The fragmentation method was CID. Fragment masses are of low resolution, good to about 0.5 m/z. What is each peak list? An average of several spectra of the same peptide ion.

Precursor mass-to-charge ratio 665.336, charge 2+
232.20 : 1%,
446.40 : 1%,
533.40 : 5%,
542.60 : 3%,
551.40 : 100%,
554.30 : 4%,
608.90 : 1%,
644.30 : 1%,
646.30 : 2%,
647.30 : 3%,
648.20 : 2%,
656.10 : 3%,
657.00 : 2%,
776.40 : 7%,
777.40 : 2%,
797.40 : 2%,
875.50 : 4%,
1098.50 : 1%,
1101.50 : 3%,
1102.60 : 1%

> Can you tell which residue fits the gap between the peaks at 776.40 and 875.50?
The observed gap, 99.10, agrees with the residue mass of valine (V), 99.07.

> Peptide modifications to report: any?
The answer is no.

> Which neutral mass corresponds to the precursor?
1328.657 Da, the result of (m/z minus 1.00728) times 2.

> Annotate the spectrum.
y10^2 at 551.40 | y7 at 776.40 | y5 at 533.40 | y8 at 875.50 | b5 at 554.30 | y10 at 1101.50 | b7 at 797.40 | y7 isotope at 777.40 | y4 at 446.40 | y2 at 232.20 | y10 isotope at 1102.60

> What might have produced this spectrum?
LDPEVNESTIGR (0.99)

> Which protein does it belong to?
Orotate phosphoribosyltransferase (ura5, O94331), residues 160 to 171.

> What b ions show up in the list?
b5 and b7.

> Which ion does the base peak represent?
The peak at m/z 551.40 comes from y10^2, that is, the last 10 residues (PEVNESTIGR), charge 2+.